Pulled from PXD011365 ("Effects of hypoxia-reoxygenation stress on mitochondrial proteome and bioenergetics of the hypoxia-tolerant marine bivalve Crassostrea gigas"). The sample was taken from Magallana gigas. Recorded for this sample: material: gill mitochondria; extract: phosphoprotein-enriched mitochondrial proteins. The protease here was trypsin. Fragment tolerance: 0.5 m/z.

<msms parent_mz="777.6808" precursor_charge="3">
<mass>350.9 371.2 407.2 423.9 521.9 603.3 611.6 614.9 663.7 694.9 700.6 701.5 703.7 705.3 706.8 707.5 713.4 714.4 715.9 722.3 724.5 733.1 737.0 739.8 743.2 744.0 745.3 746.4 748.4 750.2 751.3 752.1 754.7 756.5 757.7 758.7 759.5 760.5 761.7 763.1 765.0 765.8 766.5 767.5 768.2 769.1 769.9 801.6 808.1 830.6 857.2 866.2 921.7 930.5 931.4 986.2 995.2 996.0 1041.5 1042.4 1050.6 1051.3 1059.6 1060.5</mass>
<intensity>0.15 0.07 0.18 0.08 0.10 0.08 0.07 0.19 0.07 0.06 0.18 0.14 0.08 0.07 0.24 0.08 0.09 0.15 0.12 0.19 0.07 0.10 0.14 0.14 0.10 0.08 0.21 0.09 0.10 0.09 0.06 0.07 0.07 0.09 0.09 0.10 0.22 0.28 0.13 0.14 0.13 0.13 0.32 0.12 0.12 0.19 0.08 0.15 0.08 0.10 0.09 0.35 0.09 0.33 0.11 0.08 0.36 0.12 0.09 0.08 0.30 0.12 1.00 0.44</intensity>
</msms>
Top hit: NVEEEEEEDADVQDKRPSGR
Probability: 99%
Modified residues: none
Formula: C92H147N29O42
Precursor error: -2.3 ppm
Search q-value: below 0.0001
Source protein: Anoctamin (CGI_10016988, K1QJJ1)
Protein positions: 59-78
Observed mass: 2330.021 Da
Order taken from the database: N1-V2, E8-D11, V12-D14, K15-R20
Labelled peaks: y6^2 at 350.9; y9^2 at 521.9; y13^2 at 737.0; y14^2 at 801.6; y15^2 at 866.2; y16^2 at 930.5; y17^2 at 995.2; b18^2 or y18-H2O^2 at 1050.6; y18^2 at 1059.6